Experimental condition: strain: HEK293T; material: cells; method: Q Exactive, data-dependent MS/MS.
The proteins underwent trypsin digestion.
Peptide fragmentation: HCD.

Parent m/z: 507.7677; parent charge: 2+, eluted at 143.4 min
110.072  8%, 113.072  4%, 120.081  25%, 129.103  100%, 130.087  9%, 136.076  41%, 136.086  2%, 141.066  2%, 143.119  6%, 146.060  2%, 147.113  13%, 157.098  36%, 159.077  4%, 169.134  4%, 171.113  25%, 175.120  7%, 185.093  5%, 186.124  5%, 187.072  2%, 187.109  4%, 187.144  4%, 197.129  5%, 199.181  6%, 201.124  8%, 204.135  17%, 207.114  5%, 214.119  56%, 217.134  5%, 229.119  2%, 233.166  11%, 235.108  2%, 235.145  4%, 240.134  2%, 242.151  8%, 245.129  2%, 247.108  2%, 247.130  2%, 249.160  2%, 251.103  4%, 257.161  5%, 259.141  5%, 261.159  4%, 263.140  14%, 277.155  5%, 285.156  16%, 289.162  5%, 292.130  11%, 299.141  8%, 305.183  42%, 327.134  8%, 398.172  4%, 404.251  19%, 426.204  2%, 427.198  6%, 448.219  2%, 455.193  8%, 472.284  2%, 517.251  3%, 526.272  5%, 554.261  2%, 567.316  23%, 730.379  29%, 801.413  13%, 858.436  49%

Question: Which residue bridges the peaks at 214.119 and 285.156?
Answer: A difference of 71.037 is observed; it matches alanine (A), residue mass 71.037.

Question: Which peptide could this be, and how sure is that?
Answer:
1. [+43.0058]-LGAYYVTGK (prob. 0.99)

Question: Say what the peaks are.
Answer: a(1) = 129.103; y(1)-17 = 130.087; Y immonium = 136.076; TG-18 internal = 141.066; y(1) = 147.113; b(1) = 157.098; TG internal = 159.077; a(2) = 186.124; y(2)-17 = 187.109; VT internal = 201.124; y(2) = 204.135; AY-28 internal = 207.114; b(2) = 214.119; AY internal = 235.108; YV-28 internal = 235.145; a(3) = 257.161; YV internal = 263.140; b(3) = 285.156; GAY internal = 292.130; YY-28 internal = 299.141; y(3) = 305.183; YY internal = 327.134; AYY internal = 398.172; y(4) = 404.251; YYV internal = 426.204; b(4) = 448.219; GAYY internal = 455.193; y(5) = 567.316; y(6) = 730.379; y(7) = 801.413; y(8) = 858.436